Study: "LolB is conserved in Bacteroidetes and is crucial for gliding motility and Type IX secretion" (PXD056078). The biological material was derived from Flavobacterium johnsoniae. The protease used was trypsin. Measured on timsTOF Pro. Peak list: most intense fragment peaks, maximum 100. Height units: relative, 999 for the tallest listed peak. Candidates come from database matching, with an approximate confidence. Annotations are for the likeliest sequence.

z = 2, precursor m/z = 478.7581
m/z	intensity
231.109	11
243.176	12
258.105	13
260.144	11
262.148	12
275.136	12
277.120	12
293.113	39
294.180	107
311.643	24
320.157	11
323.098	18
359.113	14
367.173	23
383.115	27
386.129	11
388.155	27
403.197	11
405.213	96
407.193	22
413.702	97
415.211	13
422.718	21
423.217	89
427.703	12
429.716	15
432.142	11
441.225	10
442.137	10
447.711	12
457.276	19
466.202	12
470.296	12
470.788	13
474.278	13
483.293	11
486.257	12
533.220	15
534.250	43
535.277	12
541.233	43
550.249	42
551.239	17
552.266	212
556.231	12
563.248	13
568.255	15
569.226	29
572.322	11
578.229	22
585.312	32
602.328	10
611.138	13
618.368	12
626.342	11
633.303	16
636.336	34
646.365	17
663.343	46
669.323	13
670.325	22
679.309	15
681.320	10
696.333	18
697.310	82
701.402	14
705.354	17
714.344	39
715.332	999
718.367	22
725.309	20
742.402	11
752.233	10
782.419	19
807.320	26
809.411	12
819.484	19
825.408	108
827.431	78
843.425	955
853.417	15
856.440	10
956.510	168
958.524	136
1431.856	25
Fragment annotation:
mz,ion
294.180,y2
423.217,y3
552.266,y4
715.332,y5
843.425,y6
663.343,b5
405.213,y3-H2O
534.250,y4-H2O
697.310,y5-H2O
825.408,y6-H2O
413.702,y6-NH3²⁺
956.510,parent
277.120,int EF
293.113,int YE
550.249,int KYEE
569.226,int YEEF
Shortlist:
- IKYEEFK, 0.99
Molecular formula: C46H69N9O13; Precursor mass error: +0.2 ppm; Protein: Lipoprotein (SAMN05444388_102581, A0A1M5JKR2); Position in protein: 90-96; Organism: Flavobacterium johnsoniae; Order not shown by the fragments: F6-K7